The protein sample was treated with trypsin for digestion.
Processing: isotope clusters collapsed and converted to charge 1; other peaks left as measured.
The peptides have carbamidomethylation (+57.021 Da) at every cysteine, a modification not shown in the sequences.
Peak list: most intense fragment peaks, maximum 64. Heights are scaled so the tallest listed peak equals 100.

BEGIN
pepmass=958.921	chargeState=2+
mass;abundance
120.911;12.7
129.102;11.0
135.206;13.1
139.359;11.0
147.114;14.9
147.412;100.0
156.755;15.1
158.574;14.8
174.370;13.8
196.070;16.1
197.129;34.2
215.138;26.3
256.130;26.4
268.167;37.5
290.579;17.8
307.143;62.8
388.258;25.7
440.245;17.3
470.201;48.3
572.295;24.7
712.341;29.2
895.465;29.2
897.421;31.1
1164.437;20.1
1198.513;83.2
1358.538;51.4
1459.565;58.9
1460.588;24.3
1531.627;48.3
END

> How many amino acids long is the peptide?
17 residues in total.

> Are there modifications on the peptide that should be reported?
No, none to report.

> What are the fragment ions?
m/z 147.114: y1 +K
m/z 307.143: y2 +C
m/z 470.201: y3 +Y
m/z 712.341: y5 +EL
m/z 897.421: y7 +GQ
m/z 1198.513: y10 +GDE
m/z 1358.538: y11 +C
m/z 1459.565: y12 +T
m/z 215.138: b2 +IT
m/z 129.102: y1-H2O
m/z 197.129: b2-H2O
m/z 268.167: b3-H2O
m/z 440.245: b5-H2O

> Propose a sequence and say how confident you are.
ITATATCGDEGQELYCK
Posterior probability: 0.99